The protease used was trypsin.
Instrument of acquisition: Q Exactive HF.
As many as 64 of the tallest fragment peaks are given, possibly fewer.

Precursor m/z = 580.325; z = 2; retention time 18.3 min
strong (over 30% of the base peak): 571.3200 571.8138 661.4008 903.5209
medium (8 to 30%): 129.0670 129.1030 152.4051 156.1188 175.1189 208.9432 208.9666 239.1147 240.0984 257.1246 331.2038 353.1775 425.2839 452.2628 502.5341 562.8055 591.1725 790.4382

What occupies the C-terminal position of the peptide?
The residue is arginine (R).

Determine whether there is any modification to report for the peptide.
No modifications to list.

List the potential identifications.
QQLETEKKR [near certain, 99%]

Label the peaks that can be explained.
175.1189,y1
239.1147,b2-H2O
240.0984,b2-NH3
257.1246,b2
331.2038,y5²⁺
353.1775,b3-NH3
452.2628,y7²⁺
571.3200,prec-H2O²⁺
571.8138,prec-NH3²⁺
661.4008,y5
790.4382,y6
903.5209,y7

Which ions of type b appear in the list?
b2.